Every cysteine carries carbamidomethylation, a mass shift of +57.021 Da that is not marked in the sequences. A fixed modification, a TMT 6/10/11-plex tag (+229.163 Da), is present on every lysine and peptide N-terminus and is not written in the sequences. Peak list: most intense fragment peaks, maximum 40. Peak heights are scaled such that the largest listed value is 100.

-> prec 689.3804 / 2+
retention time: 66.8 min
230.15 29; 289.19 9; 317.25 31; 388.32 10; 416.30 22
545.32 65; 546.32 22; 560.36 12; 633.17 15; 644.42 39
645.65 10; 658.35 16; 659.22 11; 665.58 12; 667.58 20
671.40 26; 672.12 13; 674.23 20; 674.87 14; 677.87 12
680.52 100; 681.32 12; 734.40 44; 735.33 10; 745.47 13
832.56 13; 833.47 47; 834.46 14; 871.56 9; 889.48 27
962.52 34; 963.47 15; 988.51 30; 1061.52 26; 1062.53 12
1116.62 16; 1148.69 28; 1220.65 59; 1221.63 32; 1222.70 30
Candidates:
  SVEVTSGVQSR (confidence 99%)
Formula: C54[13C]4H101N16[15N]O21
Precursor error: -0.0 ppm
Explained intensity: 62%
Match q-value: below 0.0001
Protein: Golgin-45 (BLZF1, Q9H2G9)
Residues: 32-42
Protein's organism: Homo sapiens
Precursor neutral mass: 1376.746 Da
Order taken from the database: S10-R11
Identified fragments: 546.32 y5; 734.40 y7; 833.47 y8; 962.52 y9; 1061.52 y10; 317.25 b1; 416.30 b2; 545.32 b3; 644.42 b4; 745.47 b5; 832.56 b6; 889.48 b7; 988.51 b8; 1116.62 b9; 871.56 b7-H2O; 289.19 a1; 388.32 a2; 680.52 precursor-H2O++; 735.33 y7 M+1; 834.46 y8 M+1; 963.47 y9 M+1; 1062.53 y10 M+1

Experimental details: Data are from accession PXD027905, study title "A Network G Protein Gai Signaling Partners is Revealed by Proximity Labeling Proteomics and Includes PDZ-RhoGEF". Species of origin: Homo sapiens. The sample was digested using trypsin. MS instrument: Orbitrap Fusion | fragmentation: CID. Expect fragment mass errors of up to 0.5 m/z.